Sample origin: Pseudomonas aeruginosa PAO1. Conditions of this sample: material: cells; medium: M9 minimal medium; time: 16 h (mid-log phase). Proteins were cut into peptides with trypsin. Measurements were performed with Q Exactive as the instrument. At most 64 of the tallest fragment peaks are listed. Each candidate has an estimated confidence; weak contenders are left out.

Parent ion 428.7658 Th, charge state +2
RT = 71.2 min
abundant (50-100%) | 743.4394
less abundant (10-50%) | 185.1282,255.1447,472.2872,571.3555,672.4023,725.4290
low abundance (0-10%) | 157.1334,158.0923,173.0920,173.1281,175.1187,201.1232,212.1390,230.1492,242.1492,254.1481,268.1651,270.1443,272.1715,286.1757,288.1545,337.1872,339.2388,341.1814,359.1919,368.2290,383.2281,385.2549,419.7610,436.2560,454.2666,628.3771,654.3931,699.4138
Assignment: IAKNVSPK
Posterior probability: 35%
Competing matches: none
Precursor neutral mass: 855.517 Da
Interpreted peaks: 157.1334 = a2; 185.1282 = b2; 419.7610 = precursor-H2O^2; 654.3931 = y6-H2O; 672.4023 = y6; 725.4290 = y7-H2O; 743.4394 = y7